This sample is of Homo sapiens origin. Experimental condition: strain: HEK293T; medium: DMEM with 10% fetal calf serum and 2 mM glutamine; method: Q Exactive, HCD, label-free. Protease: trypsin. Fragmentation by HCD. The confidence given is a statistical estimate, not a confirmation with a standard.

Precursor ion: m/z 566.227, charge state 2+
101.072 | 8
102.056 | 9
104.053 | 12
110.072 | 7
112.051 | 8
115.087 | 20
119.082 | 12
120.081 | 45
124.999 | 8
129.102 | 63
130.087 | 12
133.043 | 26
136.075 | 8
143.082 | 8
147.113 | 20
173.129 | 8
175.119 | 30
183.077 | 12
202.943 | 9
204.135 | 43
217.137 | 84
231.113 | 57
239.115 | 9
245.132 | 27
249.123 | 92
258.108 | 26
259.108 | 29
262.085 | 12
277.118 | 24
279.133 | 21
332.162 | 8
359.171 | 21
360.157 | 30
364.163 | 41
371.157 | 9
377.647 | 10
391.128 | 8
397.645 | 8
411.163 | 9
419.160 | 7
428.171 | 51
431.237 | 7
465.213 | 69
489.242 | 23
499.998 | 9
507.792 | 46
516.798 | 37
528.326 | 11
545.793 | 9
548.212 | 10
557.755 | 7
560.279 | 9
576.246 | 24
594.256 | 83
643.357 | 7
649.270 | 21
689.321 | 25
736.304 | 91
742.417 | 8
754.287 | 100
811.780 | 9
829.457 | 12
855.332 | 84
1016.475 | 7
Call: EFTC(+57.02)ETC(+57.02)GK (almost certain)
Modifications: carbamidomethylation on C4 and carbamidomethylation on C7
Formula: C45H70N12O18S2
Calculated monoisotopic mass: 1130.4372 Da
Neutral mass: 1130.439 Da
Order not fixed by the main ion series: E1-F2
Matched peaks:
101.072 | 8 ?
102.056 | 9 a_1
104.053 | 12 ?
110.072 | 7 ?
112.051 | 8 ?
115.087 | 20 ?
119.082 | 12 ?
120.081 | 45 imm F
124.999 | 8 ?
129.102 | 63 y_1-H2O
130.087 | 12 y_1-NH3
133.043 | 26 imm C(cam)
136.075 | 8 ?
143.082 | 8 ?
147.113 | 20 y_1
173.129 | 8 ?
175.119 | 30 ?
183.077 | 12 ?
202.943 | 9 ?
204.135 | 43 y_2
217.137 | 84 ?
231.113 | 57 ?
239.115 | 9 ?
245.132 | 27 ?
249.123 | 92 a_2
258.108 | 26 ?
259.108 | 29 b_2-H2O
262.085 | 12 int TC(+57.02)
277.118 | 24 b_2
279.133 | 21 ?
332.162 | 8 ?
359.171 | 21 ?
360.157 | 30 b_3-H2O
364.163 | 41 y_3
371.157 | 9 ?
377.647 | 10 y_6++
391.128 | 8 int TC(+57.02)E
397.645 | 8 ?
411.163 | 9 ?
419.160 | 7 ?
428.171 | 51 y_7++
431.237 | 7 ?
465.213 | 69 y_4
489.242 | 23 ?
499.998 | 9 ?
507.792 | 46 ?
516.798 | 37 ?
528.326 | 11 ?
545.793 | 9 ?
548.212 | 10 ?
557.755 | 7 ?
560.279 | 9 ?
576.246 | 24 y_5-H2O
594.256 | 83 y_5
643.357 | 7 ?
649.270 | 21 ?
689.321 | 25 ?
736.304 | 91 ?
742.417 | 8 ?
754.287 | 100 y_6
811.780 | 9 ?
829.457 | 12 ?
855.332 | 84 y_7
1016.475 | 7 ?